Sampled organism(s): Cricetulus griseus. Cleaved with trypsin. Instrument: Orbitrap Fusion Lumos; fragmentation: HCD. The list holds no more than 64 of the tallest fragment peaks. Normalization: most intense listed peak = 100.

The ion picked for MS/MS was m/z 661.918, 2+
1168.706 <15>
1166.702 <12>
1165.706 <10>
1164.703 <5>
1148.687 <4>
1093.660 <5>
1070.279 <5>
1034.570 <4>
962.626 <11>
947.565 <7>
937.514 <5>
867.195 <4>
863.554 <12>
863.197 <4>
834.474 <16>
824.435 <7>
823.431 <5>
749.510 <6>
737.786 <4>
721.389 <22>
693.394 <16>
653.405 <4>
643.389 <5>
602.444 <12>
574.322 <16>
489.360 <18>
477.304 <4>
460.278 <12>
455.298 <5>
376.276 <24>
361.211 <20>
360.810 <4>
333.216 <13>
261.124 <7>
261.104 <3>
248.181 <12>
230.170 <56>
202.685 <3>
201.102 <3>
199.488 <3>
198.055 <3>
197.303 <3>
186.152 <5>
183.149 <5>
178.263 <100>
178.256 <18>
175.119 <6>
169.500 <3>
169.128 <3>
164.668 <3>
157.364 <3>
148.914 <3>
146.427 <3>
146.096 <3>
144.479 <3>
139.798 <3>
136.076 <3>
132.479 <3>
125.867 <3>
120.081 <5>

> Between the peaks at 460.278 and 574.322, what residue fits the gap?
A residue mass of 114.043, that of asparagine (N), matches the observed gap of 114.044.

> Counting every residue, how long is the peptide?
Peptide length = 7 residues.

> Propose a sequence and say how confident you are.
(tmt)-MVNFLLK(tmt)
Match confidence: almost certain

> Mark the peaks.
376.276 [y1 +K(tmt)], 489.360 [y2 +L], 602.444 [y3 +L], 749.510 [y4 +F], 863.554 [y5 +N], 962.626 [y6 +V], 361.211 [b1 +(tmt)-M], 460.278 [b2 +V], 574.322 [b3 +N], 721.389 [b4 +F], 834.474 [b5 +L], 947.565 [b6 +L], 333.216 [a1], 693.394 [a4], 653.405 [prec-NH3^2], 120.081 [Imm-F], 230.170 [whole tag]

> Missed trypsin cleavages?
No site was missed.